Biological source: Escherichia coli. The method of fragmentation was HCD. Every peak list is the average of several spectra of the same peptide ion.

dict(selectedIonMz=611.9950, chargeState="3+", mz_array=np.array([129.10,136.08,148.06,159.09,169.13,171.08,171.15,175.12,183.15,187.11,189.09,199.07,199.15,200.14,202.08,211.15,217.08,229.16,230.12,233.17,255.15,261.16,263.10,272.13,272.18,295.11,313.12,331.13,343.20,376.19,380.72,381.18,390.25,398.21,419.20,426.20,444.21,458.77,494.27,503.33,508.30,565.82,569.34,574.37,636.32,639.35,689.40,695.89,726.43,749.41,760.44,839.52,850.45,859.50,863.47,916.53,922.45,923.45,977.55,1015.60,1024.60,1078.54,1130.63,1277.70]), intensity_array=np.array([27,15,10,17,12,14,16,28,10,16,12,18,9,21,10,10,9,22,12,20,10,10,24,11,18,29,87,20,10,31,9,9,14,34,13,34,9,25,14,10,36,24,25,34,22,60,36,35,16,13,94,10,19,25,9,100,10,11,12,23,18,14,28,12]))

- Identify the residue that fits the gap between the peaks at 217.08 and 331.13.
  Observed 114.05, residue mass 114.04, matched to asparagine (N).

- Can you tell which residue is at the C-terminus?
  Residue: arginine (R).

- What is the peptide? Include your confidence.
  1. ESNLLFDVGVADALSKR 99%

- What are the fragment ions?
  916.53 [y9] | 760.44 [y7] | 313.12 [b3-H2O] | 639.35 [y12++] | 508.30 [y10++] | 689.40 [y6] | 695.89 [y13++] | 426.20 [b4-H2O] | 574.37 [y5] | 376.19 [internal LFD] | 1130.63 [y11] | 175.12 [y1] | 458.77 [y9++] | 859.50 [y8] | 263.10 [internal FD] | 565.82 [y11++] | 1015.60 [y10] | 331.13 [b3] | 233.17 [internal LF-CO] | 199.07 [b2-H2O] | 390.25 [y3] | 419.20 [internal FDVG] | 1277.70 [y12] | 189.09 [a2] | 272.13 [internal DVG] | 202.08 [internal SN] | 261.16 [internal LF] | 503.33 [y4] | 217.08 [b2] | 444.21 [b4] | 380.72 [y7++]

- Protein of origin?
  Transcriptional activator protein NhaR (nhaR, P0A9G2), residues 92 to 108.